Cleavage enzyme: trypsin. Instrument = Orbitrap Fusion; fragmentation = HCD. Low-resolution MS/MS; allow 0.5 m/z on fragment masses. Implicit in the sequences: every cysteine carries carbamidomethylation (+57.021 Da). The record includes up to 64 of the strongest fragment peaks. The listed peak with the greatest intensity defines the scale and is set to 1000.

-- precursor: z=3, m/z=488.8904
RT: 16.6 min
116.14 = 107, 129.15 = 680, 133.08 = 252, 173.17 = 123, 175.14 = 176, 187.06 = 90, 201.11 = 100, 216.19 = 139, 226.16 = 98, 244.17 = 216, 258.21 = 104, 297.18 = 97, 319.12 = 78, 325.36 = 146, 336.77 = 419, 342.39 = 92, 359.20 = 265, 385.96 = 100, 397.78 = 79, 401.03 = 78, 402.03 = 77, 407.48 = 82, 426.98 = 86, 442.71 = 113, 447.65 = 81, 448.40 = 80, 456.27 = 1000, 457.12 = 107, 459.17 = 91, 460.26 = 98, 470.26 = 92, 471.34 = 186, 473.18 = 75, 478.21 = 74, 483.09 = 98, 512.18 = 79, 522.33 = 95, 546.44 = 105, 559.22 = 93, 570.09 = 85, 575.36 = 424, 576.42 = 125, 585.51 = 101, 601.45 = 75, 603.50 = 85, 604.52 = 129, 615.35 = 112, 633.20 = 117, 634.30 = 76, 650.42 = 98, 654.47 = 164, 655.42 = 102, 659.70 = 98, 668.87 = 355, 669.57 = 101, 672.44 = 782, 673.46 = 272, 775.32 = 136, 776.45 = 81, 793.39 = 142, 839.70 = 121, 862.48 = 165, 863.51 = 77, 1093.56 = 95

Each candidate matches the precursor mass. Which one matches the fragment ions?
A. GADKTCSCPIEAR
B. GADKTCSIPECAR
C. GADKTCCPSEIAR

C. A count of matched b and y ions gives 9 for A, 8 for B and 13 for C.

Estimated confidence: almost certain, 99%
Interpreted peaks:
175.14	y1
359.20	y3
575.36	y5
672.44	y6
336.77	y6^2+
1093.56	y9
668.87	y11^2+
129.15	b2
244.17	b3
473.18	b5
793.39	b7
471.34	y4-17
226.16	b3-18
456.27	b5-17
615.35	b6-18
775.32	b7-18
601.45	b11-18^2+
216.19	a3
470.26	y12^3+ or y4-18
483.09	precursor-18^3+
457.12	b5-17 isotope
576.42	y5 isotope
673.46	y6 isotope
776.45	b7-18 isotope